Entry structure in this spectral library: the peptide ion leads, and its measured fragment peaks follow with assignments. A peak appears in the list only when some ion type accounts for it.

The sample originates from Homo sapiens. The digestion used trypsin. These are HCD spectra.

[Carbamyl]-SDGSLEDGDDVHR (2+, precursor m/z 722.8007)
102.055	30 (immonium E)
103.050	52 (a1)
110.071	64 (immonium H)
117.066	29 (int. GS-CO)
131.045	96 (b1)
145.061	53 (int. GS)
173.056	47 (int. DG)
173.128	121 (int. SL-CO)
175.119	390 (y1)
201.124	61 (int. SL)
215.139	56 (int. LE-CO)
228.062	311 (b2-H2O)
242.077	119 (int. DGS-H2O)
243.134	88 (int. LE)
246.072	93 (b2)
260.088	267 (int. DGS)
295.152	79 (y2-NH3)
302.098	47 (int. EDG)
303.094	397 (b3)
312.178	229 (y2)
362.131	116 (a4)
372.115	392 (b4-H2O)
390.126	202 (b4)
411.246	369 (y3)
462.694	49 (y8-H2O++)
471.697	33 (y8++)
485.201	39 (b5-H2O)
526.273	326 (y4)
641.301	73 (y5)
681.293	32 (y6-NH3)
698.322	763 (y6)
795.337	32 (y7-H2O)
796.324	32 (y7-NH3)
813.350	781 (y7)
924.383	234 (y8-H2O)
942.391	999 (y8)
1055.476	403 (y9)
1142.508	149 (y10)
1199.526	95 (y11)
1314.553	34 (y12)
Probability: 0.99

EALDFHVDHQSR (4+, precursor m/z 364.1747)
110.071	733 (immonium H)
120.081	576 (immonium F)
175.119	422 (y1)
183.076	157 (b2-H2O)
201.123	151 (int. LD-CO)
209.139	183 (int. HV-CO)
229.118	150 (int. LD)
237.134	131 (int. HV)
262.150	272 (y2)
264.137	259 (y4++)
285.134	293 (int. FH)
293.478	432 (y7+++)
342.501	439 (y8+++)
352.161	146 (int. HVD)
371.185	285 (y6++)
380.844	505 (y9+++)
390.209	502 (y3)
400.160	310 (int. DFH)
418.539	256 (y10+++)
439.714	999 (y7++)
499.227	100 (int. DFHV)
513.247	394 (y8++)
527.267	379 (y4)
561.756	100 (y9-H2O++)
562.254	148 (y9-NH3++)
570.762	625 (y9++)
642.294	575 (y5)
741.362	472 (y6)
Probability: 0.99

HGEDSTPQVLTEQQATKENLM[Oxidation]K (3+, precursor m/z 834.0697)
110.071	585 (immonium H)
129.102	171 (y1-H2O)
195.088	357 (b2)
226.118	221 (int. PQ)
294.147	230 (y2)
324.130	92 (b3)
407.233	70 (y3)
426.677	82 (b8++)
439.156	204 (b4)
476.208	374 (b9++)
532.753	215 (b10++)
574.270	68 (b11-H2O++)
583.275	238 (b11++)
609.224	371 (b6-H2O)
627.238	586 (b6)
650.319	83 (y5)
718.853	72 (y12++)
778.409	81 (y6)
812.736	999 (precursor-CH4SO+++)
828.071	316 (precursor-H2O+++)
852.346	735 (b8)
879.462	170 (y7)
886.495	74 (y8-CH4SO)
937.489	212 (y16++)
937.991	273 (y16++ M+1)
950.498	323 (y8)
951.402	605 (b9)
1031.537	79 (y18++)
1047.491	107 (b19++)
1064.490	363 (b10)
1078.557	190 (y9)
1182.069	218 (y21++)
1294.580	89 (b12)
1436.714	220 (y12)
Probability: 0.99

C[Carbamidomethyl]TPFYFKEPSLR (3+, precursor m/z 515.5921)
120.081	290 (immonium F)
133.043	113 (a1)
136.076	167 (immonium Y)
175.120	205 (y1)
201.124	364 (int. SL)
217.134	453 (int. PF-CO)
234.091	591 (a2)
236.648	100 (y4++)
245.129	435 (int. PF)
262.086	204 (b2)
276.172	58 (int. FK)
283.145	104 (int. FY-CO)
311.140	76 (int. FY)
365.215	77 (y6++)
375.237	99 (y3)
408.193	252 (int. PFY)
428.565	96 (y10+++)
438.752	82 (y7++)
472.290	999 (y4)
520.287	145 (y8++)
555.262	62 (int. PFYF)
583.320	68 (y5-H2O)
593.819	184 (y9++)
601.331	437 (y5)
642.344	720 (y10++)
692.867	62 (y11++)
729.424	448 (y6)
876.497	444 (y7)
1039.563	327 (y8)
1186.627	108 (y9)
Probability: 0.99